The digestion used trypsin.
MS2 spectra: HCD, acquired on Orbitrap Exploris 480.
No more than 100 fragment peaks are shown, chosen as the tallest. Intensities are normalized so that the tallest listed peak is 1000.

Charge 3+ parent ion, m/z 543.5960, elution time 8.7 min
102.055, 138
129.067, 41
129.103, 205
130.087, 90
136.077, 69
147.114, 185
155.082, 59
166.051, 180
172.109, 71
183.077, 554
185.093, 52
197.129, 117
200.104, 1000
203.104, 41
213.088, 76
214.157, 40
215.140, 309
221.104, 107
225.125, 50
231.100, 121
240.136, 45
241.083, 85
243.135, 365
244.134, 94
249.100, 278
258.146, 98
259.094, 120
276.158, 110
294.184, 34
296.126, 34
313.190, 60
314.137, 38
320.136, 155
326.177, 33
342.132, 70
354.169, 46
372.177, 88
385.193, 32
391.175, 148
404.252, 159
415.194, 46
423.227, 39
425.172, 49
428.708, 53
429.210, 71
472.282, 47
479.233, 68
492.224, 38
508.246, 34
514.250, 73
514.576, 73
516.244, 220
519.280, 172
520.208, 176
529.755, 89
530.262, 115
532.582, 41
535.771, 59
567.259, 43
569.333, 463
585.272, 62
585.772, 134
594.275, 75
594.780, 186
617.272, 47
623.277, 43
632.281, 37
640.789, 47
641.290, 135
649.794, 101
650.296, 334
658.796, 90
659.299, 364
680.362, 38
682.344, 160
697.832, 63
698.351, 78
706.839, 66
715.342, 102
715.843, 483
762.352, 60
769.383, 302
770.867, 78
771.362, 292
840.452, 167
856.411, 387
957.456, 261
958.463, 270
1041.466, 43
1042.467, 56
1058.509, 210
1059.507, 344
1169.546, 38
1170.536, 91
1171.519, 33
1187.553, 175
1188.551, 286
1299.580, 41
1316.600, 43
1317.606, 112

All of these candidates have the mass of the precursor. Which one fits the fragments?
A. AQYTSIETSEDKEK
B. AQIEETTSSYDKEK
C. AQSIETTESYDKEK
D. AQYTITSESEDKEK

Choice B (AQIEETTSSYDKEK). How many b and y ions match? 6 for A, 20 for B, 9 for C and 6 for D.

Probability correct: 99%
Peak identities: {"y1": 147.114, "y2": 276.158, "y3": 404.252, "y4": 519.280, "y5": 682.344, "y6": 769.383, "y6++": 385.193, "y7": 856.411, "y7++": 428.708, "y8": 957.456, "y8++": 479.233, "y9": 1058.509, "y9++": 529.755, "y10": 1187.553, "y10++": 594.275, "y11": 1316.600, "y11++": 658.796, "y12++": 715.342, "b2": 200.104, "b3": 313.190, "y1-H2O": 129.103, "y1-NH3": 130.087, "y2-H2O": 258.146, "y10-H2O": 1169.546, "y10-NH3": 1170.536, "y10-H2O++": 585.272, "y10-NH3++": 585.772, "y11-NH3": 1299.580, "y11-H2O++": 649.794, "y13-NH3++": 770.867, "b2-NH3": 183.077, "a2": 172.109, "int TT-H2O": 185.093, "int TT": 203.104, "int ET-H2O": 213.088, "int IE-CO": 215.140, "int IE-H2O": 225.125, "int ET": 231.100, "int EE-H2O": 241.083, "int IE": 243.135, "int EE": 259.094, "int IEE-H2O": 354.169, "int IEE": 372.177, "Imm-E": 102.055, "Imm-Y": 136.077, "y8 13C": 958.463}